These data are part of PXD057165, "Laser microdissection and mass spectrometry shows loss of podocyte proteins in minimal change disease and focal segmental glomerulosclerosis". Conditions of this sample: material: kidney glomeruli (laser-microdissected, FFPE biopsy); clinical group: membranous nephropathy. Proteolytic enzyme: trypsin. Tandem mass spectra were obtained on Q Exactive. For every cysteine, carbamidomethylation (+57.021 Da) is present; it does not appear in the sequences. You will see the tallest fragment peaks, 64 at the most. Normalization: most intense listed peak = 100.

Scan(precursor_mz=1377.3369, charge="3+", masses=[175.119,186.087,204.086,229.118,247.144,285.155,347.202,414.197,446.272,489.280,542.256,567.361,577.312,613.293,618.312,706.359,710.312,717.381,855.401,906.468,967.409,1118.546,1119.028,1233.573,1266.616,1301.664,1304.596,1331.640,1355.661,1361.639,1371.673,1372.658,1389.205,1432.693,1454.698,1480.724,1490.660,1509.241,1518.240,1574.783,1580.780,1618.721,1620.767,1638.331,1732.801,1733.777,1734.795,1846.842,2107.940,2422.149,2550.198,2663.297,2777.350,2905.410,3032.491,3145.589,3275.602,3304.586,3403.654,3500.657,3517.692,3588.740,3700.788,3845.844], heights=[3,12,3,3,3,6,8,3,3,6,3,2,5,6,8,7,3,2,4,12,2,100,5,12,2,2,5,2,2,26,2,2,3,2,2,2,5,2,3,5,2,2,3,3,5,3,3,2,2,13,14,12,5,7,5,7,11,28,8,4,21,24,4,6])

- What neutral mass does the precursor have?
  The expression (m/z − 1.00728) × 3 evaluates to 4128.989 Da.

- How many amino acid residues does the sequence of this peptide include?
  37 residues.

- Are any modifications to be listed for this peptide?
  The answer is no.

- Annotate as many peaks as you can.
  175.119 = y1 +R, 347.202 = y3 +AT, 446.272 = y4 +V, 577.312 = y5 +M, 706.359 = y6 +E, 906.468 = y8 +SI, 1118.546 = y10 +PD, 1233.573 = y11 +D, 1304.596 = y12 +A, 1361.639 = y13 +G, 1490.660 = y14 +E, 1618.721 = y15 +Q, 1732.801 = y16 +N, 2107.940 = y19 +DFL, 2422.149 = y22 +SVK, 2550.198 = y23 +Q, 2663.297 = y24 +I, 2905.410 = y26 +EL, 3275.602 = y29 +ELQ, 3403.654 = y30 +Q, 3517.692 = y31 +N, 3588.740 = y32 +A, 3845.844 = y34 +EQ, 186.087 = b2 +GQ, 285.155 = b3 +V, 414.197 = b4 +E, 542.256 = b5 +Q, 613.293 = b6 +A, 855.401 = b8 +NQ, 1580.780 = b14, 1266.616 = y23-18^2, 3500.657 = y31-17, 710.312 = b7-17, 967.409 = b9-17, 1371.673 = precursor-17^3, 229.118 = internal VE

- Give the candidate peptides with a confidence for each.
  GQVEQANQELQELIQSVKDFLNQEGADPDSIEMVATR
Match probability: 0.99